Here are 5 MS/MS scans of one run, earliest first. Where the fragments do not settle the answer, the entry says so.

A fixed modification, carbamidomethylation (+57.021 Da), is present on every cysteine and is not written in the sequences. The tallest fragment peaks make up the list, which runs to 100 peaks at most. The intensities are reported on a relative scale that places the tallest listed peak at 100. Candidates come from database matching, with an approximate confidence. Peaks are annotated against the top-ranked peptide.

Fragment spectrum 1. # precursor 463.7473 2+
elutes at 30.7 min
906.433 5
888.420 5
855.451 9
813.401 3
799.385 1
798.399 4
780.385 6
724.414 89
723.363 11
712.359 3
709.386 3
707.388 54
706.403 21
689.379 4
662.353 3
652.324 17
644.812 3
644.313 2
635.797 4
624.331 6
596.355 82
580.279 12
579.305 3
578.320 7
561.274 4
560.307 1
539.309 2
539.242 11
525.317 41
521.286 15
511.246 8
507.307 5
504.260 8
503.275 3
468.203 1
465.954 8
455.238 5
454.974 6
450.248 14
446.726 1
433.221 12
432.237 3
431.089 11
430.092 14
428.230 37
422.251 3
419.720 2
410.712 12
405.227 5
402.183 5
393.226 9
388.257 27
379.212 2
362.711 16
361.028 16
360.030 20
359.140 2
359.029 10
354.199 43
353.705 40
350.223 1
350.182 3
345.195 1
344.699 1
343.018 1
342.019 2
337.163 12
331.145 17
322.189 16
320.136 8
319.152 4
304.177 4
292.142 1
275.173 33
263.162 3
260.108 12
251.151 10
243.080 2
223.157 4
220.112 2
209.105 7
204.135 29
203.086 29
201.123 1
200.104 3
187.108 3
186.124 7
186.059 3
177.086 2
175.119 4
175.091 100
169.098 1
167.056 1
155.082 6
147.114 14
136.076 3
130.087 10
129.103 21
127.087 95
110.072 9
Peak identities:
- y1 +K, 147.11
- y2 +G, 204.14
- y3 +A, 275.17
- y4 +L, 388.26
- y5 +H, 525.32
- y5++, 263.16
- y6 +A, 596.36
- y7 +Q, 724.41
- y7++, 362.71
- y8 +M, 855.45
- y8++, 428.23
- b2 +AM, 203.09
- b3 +Q, 331.15
- b4 +A, 402.18
- b5 +H, 539.24
- b6 +L, 652.32
- b7 +A, 723.36
- b8 +G, 780.39
- y1-H2O, 129.10
- y1-NH3, 130.09
- y2-H2O, 186.12
- y2-NH3, 187.11
- y7-NH3, 707.39
- y7-NH3++, 354.20
- y8-NH3++, 419.72
- a2, 175.09
- a5, 511.25
- a6, 624.33
- parent-NH3++, 455.24
- int QA, 200.10
- int AH, 209.11
- int HL-CO, 223.16
- int HL, 251.15
- int MQ, 260.11
- int AHL, 322.19
- int QAH, 337.16
- int HLAG, 379.21
- int AHLA, 393.23
- int QAHL, 450.25
- int MQAH, 468.20
- imm. H, 110.07
Proposed peptide: AMQAHLAGK (0.99)
From protein: Forkhead box protein P3 (FOXP3, Q9BZS1)
Location: 255-263
Order not shown by the fragments: none

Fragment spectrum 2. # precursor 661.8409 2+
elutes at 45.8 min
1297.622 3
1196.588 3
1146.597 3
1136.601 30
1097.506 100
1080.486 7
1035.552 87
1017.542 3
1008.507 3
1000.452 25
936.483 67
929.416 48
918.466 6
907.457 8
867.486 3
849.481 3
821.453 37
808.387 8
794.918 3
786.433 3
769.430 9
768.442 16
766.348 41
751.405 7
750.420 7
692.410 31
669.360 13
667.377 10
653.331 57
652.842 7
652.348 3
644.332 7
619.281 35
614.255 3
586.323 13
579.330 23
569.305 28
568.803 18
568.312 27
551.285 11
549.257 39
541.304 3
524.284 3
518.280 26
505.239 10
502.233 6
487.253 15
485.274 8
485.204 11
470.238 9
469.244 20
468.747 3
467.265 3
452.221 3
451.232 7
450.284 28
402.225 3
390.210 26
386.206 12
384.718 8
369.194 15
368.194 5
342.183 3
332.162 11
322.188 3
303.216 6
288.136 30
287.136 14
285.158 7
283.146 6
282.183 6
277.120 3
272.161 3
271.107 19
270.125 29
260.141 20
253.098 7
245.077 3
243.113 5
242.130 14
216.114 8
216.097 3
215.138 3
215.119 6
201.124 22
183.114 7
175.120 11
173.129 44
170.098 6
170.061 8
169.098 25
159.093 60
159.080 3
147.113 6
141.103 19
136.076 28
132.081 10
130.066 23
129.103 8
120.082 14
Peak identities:
- y1 +K, 147.11
- y2 +R, 303.22
- y3 +F, 450.28
- y4 +E, 579.33
- y5 +L, 692.41
- y6 +E, 821.45
- y7 +D, 936.48
- y7++, 468.75
- y8 +V, 1035.55
- y8++, 518.28
- y9 +T, 1136.60
- y9++, 568.80
- b2 +WT, 288.14
- b4 +VD, 502.23
- y1-H2O, 129.10
- y6-H2O++, 402.23
- y7-H2O, 918.47
- y8-H2O, 1017.54
- b2-H2O, 270.13
- b3-H2O, 369.19
- a2, 260.14
- parent-H2O++, 652.84
- parent-NH3++, 653.33
- imm. F, 120.08
- imm. W, 159.09
Proposed peptide: WTVDELEFRK (0.99)
From protein: Forkhead box protein P3 (FOXP3, Q9BZS1)
Location: 406-415
Order not shown by the fragments: none

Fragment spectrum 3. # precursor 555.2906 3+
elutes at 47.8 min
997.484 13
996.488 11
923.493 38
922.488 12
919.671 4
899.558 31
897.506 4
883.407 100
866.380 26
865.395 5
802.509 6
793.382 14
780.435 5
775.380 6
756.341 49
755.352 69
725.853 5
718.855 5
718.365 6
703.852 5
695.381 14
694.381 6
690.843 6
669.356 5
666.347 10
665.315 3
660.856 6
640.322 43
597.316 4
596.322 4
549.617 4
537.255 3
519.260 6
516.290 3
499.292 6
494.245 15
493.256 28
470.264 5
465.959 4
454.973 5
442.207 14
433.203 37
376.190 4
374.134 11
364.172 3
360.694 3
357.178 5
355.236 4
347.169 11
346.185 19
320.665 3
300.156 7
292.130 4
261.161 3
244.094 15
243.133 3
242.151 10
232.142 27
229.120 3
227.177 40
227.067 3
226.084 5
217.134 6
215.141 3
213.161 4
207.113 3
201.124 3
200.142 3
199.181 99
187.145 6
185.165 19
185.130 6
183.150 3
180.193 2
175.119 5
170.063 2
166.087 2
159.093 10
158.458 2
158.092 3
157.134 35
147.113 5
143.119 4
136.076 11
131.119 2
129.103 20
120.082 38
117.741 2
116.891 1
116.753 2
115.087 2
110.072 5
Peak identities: none
Proposed peptide: none found

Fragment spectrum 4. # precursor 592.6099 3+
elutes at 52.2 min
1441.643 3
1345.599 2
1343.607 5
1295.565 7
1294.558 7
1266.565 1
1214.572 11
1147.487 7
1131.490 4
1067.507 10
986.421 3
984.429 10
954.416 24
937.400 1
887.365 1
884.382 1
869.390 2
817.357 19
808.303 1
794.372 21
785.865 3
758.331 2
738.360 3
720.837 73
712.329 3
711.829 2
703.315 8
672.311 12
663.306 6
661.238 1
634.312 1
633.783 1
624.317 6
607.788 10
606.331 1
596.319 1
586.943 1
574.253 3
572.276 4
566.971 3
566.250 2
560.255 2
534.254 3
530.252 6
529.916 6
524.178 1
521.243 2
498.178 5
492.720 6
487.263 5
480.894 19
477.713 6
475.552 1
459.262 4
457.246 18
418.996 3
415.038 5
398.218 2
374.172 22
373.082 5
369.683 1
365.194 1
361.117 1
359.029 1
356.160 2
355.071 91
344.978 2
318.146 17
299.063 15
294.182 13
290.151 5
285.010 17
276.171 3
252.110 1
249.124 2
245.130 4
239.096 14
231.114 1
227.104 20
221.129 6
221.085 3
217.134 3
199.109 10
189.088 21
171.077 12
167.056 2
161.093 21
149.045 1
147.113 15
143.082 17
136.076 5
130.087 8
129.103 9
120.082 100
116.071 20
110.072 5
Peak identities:
- y1 +K, 147.11
- y2 +F, 294.18
- y3 +Y, 457.25
- y4 +D, 572.28
- y5 +M, 703.32
- y6 +N, 817.36
- y7 +H, 954.42
- y7++, 477.71
- y8 +L, 1067.51
- y8++, 534.25
- y9 +F, 1214.57
- y9++, 607.79
- y10 +E, 1343.61
- y10++, 672.31
- y11++ +P, 720.84
- y11+++, 480.89
- y12++ +F, 794.37
- y12+++, 529.92
- b2 +ST, 189.09
- y1-H2O, 129.10
- y1-NH3, 130.09
- y2-H2O, 276.17
- y7-NH3, 937.40
- y10-H2O++, 663.31
- y11-H2O++, 711.83
- y11-NH3++, 712.33
- y12-NH3++, 785.87
- b2-H2O, 171.08
- b3-H2O, 318.15
- a2, 161.09
- int PE-CO, 199.11
- int FP-CO, 217.13
- int TF-CO, 221.13
- int PE, 227.10
- int TF-H2O, 231.11
- int FP, 245.13
- int TF, 249.12
- int HN, 252.11
- int FPE-H2O, 356.16
- int NMD, 361.12
- int LHN, 365.19
- int FPE, 374.17
- int FLH, 398.22
- int HNMD, 498.18
- int FPEF, 521.24
- int PEFLH, 624.32
- int PEFLHN, 738.36
- imm. H, 110.07
- imm. F, 120.08
- imm. Y, 136.08
- y12+++ isotope, 530.25
Proposed peptide: STFPEFLHNMDYFK (0.99)
From protein: Forkhead box protein P3 (FOXP3, Q9BZS1)
Location: 319-332
Order not shown by the fragments: S1-T2

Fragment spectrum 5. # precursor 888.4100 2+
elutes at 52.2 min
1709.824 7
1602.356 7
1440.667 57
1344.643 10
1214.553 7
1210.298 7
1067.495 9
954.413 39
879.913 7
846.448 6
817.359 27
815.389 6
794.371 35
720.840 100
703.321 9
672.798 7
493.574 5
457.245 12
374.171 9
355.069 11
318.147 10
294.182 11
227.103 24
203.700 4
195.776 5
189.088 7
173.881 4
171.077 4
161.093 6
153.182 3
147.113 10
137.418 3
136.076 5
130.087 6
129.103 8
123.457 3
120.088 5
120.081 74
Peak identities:
- y1 +K, 147.11
- y2 +F, 294.18
- y3 +Y, 457.25
- y5 +MD, 703.32
- y6 +N, 817.36
- y7 +H, 954.41
- y8 +L, 1067.50
- y9 +F, 1214.55
- y11 +PE, 1440.67
- y11++, 720.84
- y12++ +F, 794.37
- b2 +ST, 189.09
- y1-H2O, 129.10
- y1-NH3, 130.09
- b2-H2O, 171.08
- b3-H2O, 318.15
- a2, 161.09
- parent-NH3++, 879.91
- int PE, 227.10
- int FPE, 374.17
- imm. F, 120.08
- imm. Y, 136.08
Proposed peptide: STFPEFLHNMDYFK (0.99)
From protein: Forkhead box protein P3 (FOXP3, Q9BZS1)
Location: 319-332
Order not shown by the fragments: S1-T2, P4-E5, M10-D11

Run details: Sample source (organism): Homo sapiens. Fragmentation was carried out by HCD.